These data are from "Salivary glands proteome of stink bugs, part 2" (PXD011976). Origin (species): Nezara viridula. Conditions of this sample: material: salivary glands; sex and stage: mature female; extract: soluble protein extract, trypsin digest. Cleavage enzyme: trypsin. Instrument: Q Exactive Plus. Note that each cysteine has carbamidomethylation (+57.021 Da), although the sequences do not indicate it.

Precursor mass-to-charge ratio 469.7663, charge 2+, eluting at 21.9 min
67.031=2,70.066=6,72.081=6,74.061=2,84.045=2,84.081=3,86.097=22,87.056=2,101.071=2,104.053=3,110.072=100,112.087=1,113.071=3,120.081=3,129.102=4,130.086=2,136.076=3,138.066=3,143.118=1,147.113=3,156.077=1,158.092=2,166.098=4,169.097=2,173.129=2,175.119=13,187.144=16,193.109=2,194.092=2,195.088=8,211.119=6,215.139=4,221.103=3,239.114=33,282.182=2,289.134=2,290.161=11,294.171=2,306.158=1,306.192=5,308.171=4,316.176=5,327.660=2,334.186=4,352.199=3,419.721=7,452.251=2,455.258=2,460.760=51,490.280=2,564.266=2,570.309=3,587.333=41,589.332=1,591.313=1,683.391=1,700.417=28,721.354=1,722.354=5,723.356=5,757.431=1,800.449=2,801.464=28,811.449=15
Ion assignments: y1 +R = 175.12; y2 +M = 306.16; y4 +AI = 490.28; y5 +P = 587.33; y5²⁺ = 294.17; y6 +L = 700.42; y7 +T = 801.46; b2 +HT = 239.11; b3 +L = 352.20; y1-NH3 = 158.09; y2-NH3 = 289.13; y5-NH3 = 570.31; y6-NH3 = 683.39; b2-H2O = 221.10; b3-H2O = 334.19; a2 = 211.12; prec-H2O²⁺ = 460.76; int. PA = 169.10; int. TL-CO = 187.14; int. TL = 215.14; int. LPA = 282.18; P immonium = 70.07; T immonium = 74.06; L/I immonium = 86.10; M immonium = 104.05; H immonium = 110.07; R-NH3 immonium = 112.09
Best candidate: HTLPAIMR
Probability correct: 99%
Modified residues: none; Elemental formula: C41H71N13O10S; Monoisotopic mass: 937.5168 Da; Error: +1.4 ppm; Cleavages seen: 6 of 7; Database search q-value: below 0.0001; Species: Nezara viridula; Neutral mass: 937.518 Da; Order taken from the database: A5-I6